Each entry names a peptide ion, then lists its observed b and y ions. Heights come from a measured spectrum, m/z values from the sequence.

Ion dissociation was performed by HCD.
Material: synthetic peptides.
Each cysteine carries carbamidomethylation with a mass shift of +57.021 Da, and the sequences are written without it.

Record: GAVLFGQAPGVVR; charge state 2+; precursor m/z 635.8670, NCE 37
129.066	5	b2
175.119	20	y1
228.134	100	b3
274.187	6	y2
341.218	17	b4
373.256	1	y3
392.227	1	y8++
430.277	8	y4
465.761	1	y9++
488.287	2	b5
527.330	50	y5
545.308	1	b6
598.367	31	y6
726.426	14	y7
783.447	100	y8
930.516	84	y9
1043.600	19	y10
1142.668	1	y11

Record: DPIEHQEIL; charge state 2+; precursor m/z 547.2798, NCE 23
132.102	35	y1
213.087	5	b2
245.186	21	y2
326.171	5	b3
360.669	2	b6++
425.190	66	b7++
441.240	2	y7++
455.214	2	b4
481.733	67	b8++
489.766	7	y8++
592.273	5	b5
720.331	6	b6
768.389	11	y6
849.374	100	b7
881.473	10	y7
962.458	70	b8

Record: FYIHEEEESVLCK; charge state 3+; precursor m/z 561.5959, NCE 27
147.113	6	y1
260.152	2	y4++
303.668	2	y5++
307.143	18	y2
311.139	9	b2
345.666	1	b5++
368.189	1	y6++
410.187	3	b6++
420.228	31	y3
424.223	1	b3
474.709	6	b7++
519.296	13	y4
539.230	6	b8++
561.282	100	b4
582.746	3	b9++
606.328	29	y5
630.282	22	y10++
686.824	36	y11++
690.325	4	b5
735.371	10	y6
768.356	27	y12++
819.367	7	b6
864.413	5	y7
948.410	12	b7
993.456	3	y8
1077.452	5	b8
1122.498	8	y9
1164.484	4	b9
1259.557	1	y10

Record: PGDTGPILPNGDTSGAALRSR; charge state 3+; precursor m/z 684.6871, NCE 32
155.081	21	b2
175.119	12	y1
270.108	46	b3
371.156	16	b4
428.178	14	b5
459.759	24	y9++
545.784	2	y11++
602.805	3	y12++
638.314	9	b7
651.331	100	y13++
707.873	34	y14++
751.398	8	b8
764.416	10	y15++
812.942	61	y16++
841.453	53	y17++
891.977	25	y18++
918.512	6	y9
949.490	14	y19++
978.001	26	y20++
1301.656	4	y13